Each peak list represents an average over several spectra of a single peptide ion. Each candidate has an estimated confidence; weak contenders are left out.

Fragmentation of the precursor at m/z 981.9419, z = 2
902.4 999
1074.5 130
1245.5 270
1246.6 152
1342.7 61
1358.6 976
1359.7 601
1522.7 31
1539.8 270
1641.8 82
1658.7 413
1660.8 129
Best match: [iTRAQ8plex]-GGADLGNGDTTC[Carbamidomethyl]DSYR
Conf.: strong
Modified residues: an iTRAQ 8-plex tag on the N-terminus and carbamidomethylation on C12; Cleavages seen: 4 of 15; Order taken from the database: G1-D4, G6-N7, G8-D9, T10-R16
Matched peaks:
902.4	y7
1074.5	y9
1245.5	y11
1246.6	y11 iso1
1358.6	y12
1359.7	y12 iso1

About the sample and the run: The biological source of the sample is Arabidopsis thaliana. Fragmented by CID. Fragment masses are of low resolution, good to about 0.5 m/z.